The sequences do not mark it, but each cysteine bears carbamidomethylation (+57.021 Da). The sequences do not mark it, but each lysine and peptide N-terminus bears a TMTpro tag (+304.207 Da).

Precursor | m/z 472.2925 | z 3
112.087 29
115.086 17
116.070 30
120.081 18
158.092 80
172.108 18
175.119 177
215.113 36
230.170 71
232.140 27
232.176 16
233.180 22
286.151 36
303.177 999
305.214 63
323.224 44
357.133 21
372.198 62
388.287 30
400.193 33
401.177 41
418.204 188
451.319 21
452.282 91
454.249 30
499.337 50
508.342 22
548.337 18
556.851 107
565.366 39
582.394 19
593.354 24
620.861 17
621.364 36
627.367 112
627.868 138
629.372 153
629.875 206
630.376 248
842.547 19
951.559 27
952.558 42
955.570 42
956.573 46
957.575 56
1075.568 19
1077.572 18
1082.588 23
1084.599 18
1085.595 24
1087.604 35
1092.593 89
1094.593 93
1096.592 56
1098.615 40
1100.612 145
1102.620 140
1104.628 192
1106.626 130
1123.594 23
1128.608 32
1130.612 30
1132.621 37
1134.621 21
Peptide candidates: {"FLKN(+0.98)AGR": "99%"}
Elemental formula: C52[13C]14H109N13[15N]4O16; Monoisotopic mass: 1413.8589 Da; Source protein: Protein-glutamine gamma-glutamyltransferase 2 (TGM2, P21980); Position in protein: 203-209; Order taken from the database: none
Peak labels:
175.12: y1
232.14: y2
303.18: y3
418.20: y4
452.28: b1
565.37: b2
499.34: b3²⁺
556.85: b4²⁺
158.09: y1-NH3
215.11: y2-NH3
286.15: y3-NH3
400.19: y4-H2O
401.18: y4-NH3
548.34: b4-NH3²⁺
112.09: imm. R-NH3
120.08: imm. F
305.21: intact tag

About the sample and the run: The sample material stems from Homo sapiens. Proteins were cut into peptides with trypsin. Acquisition details: instrument Orbitrap Exploris 480, fragmentation HCD.